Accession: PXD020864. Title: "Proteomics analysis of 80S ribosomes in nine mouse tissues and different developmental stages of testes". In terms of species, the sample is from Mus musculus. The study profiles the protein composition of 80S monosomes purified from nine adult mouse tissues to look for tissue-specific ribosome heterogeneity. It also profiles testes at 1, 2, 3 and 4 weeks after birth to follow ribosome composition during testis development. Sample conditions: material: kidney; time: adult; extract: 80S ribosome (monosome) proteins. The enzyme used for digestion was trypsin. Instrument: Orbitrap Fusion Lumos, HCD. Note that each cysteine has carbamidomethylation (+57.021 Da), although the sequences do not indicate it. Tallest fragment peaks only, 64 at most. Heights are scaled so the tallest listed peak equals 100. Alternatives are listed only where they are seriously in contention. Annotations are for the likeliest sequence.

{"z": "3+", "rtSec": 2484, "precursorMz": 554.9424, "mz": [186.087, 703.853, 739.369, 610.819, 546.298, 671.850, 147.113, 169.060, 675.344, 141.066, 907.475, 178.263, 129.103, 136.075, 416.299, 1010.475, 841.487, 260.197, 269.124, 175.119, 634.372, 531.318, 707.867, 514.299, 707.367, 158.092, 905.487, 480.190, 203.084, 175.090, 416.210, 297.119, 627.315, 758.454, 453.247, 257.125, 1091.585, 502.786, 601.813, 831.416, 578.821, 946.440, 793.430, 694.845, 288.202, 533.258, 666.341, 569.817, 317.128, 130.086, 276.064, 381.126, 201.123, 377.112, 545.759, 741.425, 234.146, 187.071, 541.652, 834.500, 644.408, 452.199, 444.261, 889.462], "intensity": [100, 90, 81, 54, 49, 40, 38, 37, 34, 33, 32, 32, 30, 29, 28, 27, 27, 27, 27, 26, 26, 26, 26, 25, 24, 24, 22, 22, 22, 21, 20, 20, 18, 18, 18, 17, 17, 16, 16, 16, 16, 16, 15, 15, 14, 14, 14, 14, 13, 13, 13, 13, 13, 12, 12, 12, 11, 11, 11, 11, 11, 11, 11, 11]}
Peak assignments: y1 175.119; y2 288.202; y3 416.299; y4 531.318; y5 644.408; y6 758.454; y7 905.487; y7(2+) 453.247; y8(2+) 502.786; y9 1091.585; y9(2+) 546.298; y10(2+) 610.819; y11(2+) 675.344; y12(2+) 703.853; y13(2+) 739.369; b2 186.087; b3 257.125; y4-NH3 514.299; y6-NH3 741.425; y7-CH4SO 841.487; y10-CH4SO(2+) 578.821; y10-H2O(2+) 601.813; y11-H2O(2+) 666.341; y12-CH4SO(2+) 671.850; y12-H2O(2+) 694.845; y13-CH4SO(2+) 707.367; b2-NH3 169.060; b4-NH3 297.119; a2 158.092; GE internal 187.071; y13-CH4SO(2+) iso1 707.867
Ranked matches:
#1 ANAGEESVM(+15.99)NLDKLR, 0.99
PTMs: oxidation on M9
Calculated monoisotopic mass: 1661.8043 Da
Precursor error: +0.7 ppm
Share of listed intensity explained: 59%
Protein: Succinate dehydrogenase [ubiquinone] flavoprotein subunit, mitochondrial (Sdha, Q8K2B3)
Location: 486-500
Organism: Mus musculus
Observed mass: 1661.805 Da
Order taken from the database: A1-N2